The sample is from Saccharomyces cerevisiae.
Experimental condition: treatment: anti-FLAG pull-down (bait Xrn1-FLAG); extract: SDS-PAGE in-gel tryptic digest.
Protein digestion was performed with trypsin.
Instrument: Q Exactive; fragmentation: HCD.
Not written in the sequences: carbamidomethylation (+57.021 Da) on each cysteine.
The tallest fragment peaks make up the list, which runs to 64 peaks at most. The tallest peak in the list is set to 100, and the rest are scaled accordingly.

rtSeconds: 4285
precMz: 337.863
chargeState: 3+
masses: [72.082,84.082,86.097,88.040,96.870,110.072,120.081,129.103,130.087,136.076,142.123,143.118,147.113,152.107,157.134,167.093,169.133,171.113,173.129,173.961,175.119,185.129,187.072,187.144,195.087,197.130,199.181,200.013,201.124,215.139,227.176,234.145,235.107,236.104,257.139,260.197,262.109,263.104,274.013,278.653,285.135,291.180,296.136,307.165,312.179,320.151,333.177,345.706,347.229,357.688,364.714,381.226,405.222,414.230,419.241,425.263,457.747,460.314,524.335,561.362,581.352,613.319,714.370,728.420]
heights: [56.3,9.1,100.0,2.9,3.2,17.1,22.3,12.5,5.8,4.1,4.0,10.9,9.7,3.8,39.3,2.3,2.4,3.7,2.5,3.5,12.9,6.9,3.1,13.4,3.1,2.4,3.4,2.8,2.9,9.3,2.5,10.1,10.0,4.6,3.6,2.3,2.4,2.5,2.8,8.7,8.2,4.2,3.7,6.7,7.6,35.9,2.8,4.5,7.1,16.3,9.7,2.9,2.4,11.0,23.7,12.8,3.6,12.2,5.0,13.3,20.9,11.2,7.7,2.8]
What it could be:
#1 AILTGHPFR, 0.99
Mods: none
Monoisotopic mass: 1010.5661 Da
Intensity explained: 49%
Cleavages seen: 6 of 8
Protein: Ribosome biogenesis protein TSR1 (TSR1, Q07381)
Position in protein: 701-709
Neutral mass: 1010.567 Da
Order not shown by the fragments: A1-I2, P7-F8
Identified fragments: y1 at 175.119, y3 at 419.241, y4++ at 278.653, y5 at 613.319, y5++ at 307.165, y6 at 714.370, y6++ at 357.688, y7++ at 414.230, b2 at 185.129, y7-H2O++ at 405.222, a2 at 157.134, internal GH-CO at 167.093, internal LT-CO at 187.144, internal GH at 195.087, internal LT-H2O at 197.130, internal IL-CO at 199.181, internal LT at 215.139, internal IL at 227.176, internal TGH at 296.136, immonium L/I at 86.097, immonium H at 110.072, immonium F at 120.081